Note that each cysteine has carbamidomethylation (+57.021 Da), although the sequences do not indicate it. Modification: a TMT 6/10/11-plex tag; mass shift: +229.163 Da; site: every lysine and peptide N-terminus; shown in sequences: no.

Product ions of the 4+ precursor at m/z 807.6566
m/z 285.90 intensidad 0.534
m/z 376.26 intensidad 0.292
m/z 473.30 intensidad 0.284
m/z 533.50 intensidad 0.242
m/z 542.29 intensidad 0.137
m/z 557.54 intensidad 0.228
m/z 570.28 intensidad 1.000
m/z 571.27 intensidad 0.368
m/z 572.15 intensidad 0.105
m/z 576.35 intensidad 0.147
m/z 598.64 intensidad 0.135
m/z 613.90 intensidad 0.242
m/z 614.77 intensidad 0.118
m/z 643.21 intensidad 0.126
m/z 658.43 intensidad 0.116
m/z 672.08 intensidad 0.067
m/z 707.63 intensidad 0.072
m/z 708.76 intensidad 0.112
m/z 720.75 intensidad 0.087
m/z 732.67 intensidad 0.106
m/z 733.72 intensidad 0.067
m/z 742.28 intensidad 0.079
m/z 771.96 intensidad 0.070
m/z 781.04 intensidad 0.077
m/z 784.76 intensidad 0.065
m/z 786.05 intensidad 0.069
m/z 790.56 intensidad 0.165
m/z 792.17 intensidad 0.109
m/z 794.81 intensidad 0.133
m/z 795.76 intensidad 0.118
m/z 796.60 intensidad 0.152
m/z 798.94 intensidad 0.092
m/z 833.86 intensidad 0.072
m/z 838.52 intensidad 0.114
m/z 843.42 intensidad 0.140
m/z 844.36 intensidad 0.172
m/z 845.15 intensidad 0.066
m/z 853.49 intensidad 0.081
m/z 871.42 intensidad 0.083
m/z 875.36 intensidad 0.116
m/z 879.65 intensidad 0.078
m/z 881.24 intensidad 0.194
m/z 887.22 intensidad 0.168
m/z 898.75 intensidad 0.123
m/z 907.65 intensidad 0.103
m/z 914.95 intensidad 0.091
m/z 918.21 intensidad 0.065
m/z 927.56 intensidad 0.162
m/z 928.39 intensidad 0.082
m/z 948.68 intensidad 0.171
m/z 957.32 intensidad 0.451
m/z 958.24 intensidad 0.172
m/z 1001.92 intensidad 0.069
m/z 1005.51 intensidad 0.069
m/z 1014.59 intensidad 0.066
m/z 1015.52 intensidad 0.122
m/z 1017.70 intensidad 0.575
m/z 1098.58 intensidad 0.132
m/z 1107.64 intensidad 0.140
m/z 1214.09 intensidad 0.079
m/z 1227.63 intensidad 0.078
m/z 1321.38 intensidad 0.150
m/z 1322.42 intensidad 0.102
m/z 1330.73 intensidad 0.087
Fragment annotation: y3 2+ 285.90; y1 376.26; y2 473.30; y3 570.28; y3 iso1 571.27; b5 643.21; y9 2+ 658.43; b6 742.28; y11 2+ 771.96; b14 2+ 843.42; y13 2+ 879.65; b15 2+ 907.65; b8 927.56; b8 iso1 928.39; b16 2+ 957.32; y15 2+ 1001.92; y7 1015.52
Possible identities:
  GAIGDVANWLDENTQVNWDDSQPPK (prob. 99%)
Modified residues: only the fixed ones | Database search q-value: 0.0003 | Protein: Uncharacterized protein (PAPYR_10876, A0ABQ8UC81) | Species: Paratrimastix pyriformis | Precursor neutral mass: 3226.597 Da | Stretches of unproven order: G1-D5, A7-N8, W9-L10, D11-E12, N13-T14, N17-W18, D19-Q22

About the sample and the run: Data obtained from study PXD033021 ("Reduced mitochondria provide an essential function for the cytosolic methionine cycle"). The sample originates from Paratrimastix pyriformis. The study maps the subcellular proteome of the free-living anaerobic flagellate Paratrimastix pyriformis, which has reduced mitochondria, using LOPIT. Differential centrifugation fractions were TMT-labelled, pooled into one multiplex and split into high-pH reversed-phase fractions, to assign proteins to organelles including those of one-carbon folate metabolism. Recorded for this sample: material: cells; tmt channels: differential centrifugation subcellular fractions (LOPIT). Enzyme: trypsin. The peptide ions were fragmented by CID; the mass spectrometer was Orbitrap Fusion. Fragments were measured at unit resolution, so match them within 0.5 m/z.